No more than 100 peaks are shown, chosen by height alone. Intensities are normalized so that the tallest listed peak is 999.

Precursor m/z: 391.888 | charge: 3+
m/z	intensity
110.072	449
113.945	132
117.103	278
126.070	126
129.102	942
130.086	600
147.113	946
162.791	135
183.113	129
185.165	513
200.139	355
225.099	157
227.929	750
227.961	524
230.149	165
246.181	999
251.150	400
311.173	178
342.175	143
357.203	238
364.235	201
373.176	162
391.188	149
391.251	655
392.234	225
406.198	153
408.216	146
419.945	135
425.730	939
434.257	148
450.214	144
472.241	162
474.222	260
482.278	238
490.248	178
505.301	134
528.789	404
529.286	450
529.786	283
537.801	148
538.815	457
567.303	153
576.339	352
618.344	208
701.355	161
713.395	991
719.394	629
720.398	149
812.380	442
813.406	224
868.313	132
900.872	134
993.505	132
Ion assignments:
147.113 y1 +K
246.181 y2 +V
490.248 y4 +ED
618.344 y5 +K
719.394 y6 +T
537.801 y9^2 +QNI
342.175 b3 +VQN
129.102 y1-H2O
130.086 y1-NH3
472.241 y4-H2O
528.789 y9-H2O^2
529.286 y9-NH3^2
200.139 a2
474.222 int(TKED)
529.786 y9-NH3^2 M+1
720.398 y6 M+1
Peptide call: VQNITKEDVK
Probability correct: 99%
Modified residues: none; Formula: C50H88N14O18; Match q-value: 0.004; Precursor neutral mass: 1172.642 Da; Stretches of unproven order: Q2-N3, E7-D8

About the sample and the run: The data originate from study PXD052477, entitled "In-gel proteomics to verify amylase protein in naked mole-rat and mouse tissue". The study covers Mus musculus and Heterocephalus glaber. Protease used: trypsin. The spectra come from Orbitrap Exploris 480, and fragmentation was by HCD.